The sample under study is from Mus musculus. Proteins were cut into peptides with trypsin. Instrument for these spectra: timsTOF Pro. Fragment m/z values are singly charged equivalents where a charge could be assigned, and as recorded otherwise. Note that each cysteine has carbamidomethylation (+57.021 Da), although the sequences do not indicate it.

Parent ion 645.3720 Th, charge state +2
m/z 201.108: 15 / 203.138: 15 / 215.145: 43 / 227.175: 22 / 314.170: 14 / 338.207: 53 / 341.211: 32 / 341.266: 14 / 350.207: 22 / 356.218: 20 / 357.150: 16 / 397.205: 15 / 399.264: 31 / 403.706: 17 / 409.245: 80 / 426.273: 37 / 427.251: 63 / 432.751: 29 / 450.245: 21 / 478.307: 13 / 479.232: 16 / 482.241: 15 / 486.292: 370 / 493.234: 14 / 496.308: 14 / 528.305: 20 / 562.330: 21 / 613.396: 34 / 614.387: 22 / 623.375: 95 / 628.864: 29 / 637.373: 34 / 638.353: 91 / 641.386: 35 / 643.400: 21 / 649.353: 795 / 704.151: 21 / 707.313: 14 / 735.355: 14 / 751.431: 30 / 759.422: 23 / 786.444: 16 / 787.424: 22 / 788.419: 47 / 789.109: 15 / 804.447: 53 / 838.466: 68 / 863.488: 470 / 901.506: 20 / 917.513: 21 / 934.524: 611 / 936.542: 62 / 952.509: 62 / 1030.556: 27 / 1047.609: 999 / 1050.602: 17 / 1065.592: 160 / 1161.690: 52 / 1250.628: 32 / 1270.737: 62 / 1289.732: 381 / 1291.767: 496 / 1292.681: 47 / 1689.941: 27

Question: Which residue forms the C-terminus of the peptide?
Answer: Lysine, written K.

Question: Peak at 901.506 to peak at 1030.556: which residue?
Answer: They sit 129.050 apart, and that matches glutamate (E) (residue mass 129.043).

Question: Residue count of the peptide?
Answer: Number of residues: 10.

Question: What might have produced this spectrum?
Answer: EILAK[hydroxyisobutyryl]YPEIK (90%)

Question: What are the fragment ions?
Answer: 1047.609 -> y8, 649.353 -> y5, 934.524 -> y7, 863.488 -> y6, 1289.732 -> precursor, 486.292 -> y4, 623.375 -> b5-18, 409.245 -> b4-18, 427.251 -> b4, 338.207 -> b3-18, 804.447 -> b6, 641.386 -> b5, 613.396 -> a5, 1030.556 -> b8, 227.175 -> internal IL, 787.424 -> b6-17, 356.218 -> b3, 901.506 -> b7, 786.444 -> b6-18

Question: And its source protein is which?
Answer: Sphingolipid delta(4)-desaturase DES1 (Degs1, O09005), residues 25 to 34 (other genes whose proteins hold it: 1).

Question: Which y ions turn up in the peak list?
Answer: y4, y5, y6, y7 and y8.